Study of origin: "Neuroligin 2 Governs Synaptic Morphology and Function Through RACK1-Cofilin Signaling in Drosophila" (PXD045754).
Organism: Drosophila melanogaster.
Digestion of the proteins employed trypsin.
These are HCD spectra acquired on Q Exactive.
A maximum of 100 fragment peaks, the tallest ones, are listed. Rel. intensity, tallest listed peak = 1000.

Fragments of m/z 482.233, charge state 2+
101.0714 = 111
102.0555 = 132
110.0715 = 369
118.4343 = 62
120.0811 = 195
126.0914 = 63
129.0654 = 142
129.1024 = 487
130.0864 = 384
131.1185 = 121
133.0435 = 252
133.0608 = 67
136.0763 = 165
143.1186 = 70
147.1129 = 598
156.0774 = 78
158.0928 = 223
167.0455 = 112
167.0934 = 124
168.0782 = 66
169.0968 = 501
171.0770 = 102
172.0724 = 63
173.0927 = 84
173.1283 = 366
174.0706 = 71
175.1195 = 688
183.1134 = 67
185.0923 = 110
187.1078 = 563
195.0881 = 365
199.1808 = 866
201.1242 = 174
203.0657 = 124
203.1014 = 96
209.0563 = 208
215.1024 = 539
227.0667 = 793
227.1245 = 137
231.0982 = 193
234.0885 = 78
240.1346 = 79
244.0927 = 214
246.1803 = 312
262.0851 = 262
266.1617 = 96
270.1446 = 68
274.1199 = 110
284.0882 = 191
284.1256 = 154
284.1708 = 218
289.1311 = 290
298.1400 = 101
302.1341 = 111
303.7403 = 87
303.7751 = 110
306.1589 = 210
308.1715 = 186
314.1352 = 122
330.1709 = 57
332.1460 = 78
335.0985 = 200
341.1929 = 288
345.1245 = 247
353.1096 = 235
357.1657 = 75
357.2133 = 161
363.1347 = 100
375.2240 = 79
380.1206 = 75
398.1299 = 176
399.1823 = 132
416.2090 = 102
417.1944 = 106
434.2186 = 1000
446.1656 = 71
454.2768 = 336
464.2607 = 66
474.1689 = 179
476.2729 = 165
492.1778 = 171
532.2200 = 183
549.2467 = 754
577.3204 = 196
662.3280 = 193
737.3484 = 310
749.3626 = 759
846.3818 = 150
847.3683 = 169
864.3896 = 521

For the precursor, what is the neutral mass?
In daltons, 962.451, from (m/z − 1.00728) × 2.

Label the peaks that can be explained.
y1 (175.1195), y2 (306.1589), y3 (434.2186), y4 (549.2467), y5 (662.3280), y6 (749.3626), y7 (864.3896), b2 (215.1024), b3 (302.1341), y1-NH3 (158.0928), y2-NH3 (289.1311), y3-H2O (416.2090), y3-NH3 (417.1944), y4-NH3 (532.2200), y7-H2O (846.3818), y7-NH3 (847.3683), b3-H2O (284.1256), a2 (187.1078), Q immonium (101.0714)

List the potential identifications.
1) VDSIDQMR (confidence 99%)

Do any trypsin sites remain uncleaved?
No missed cleavages.

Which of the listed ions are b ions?
b2 and b3.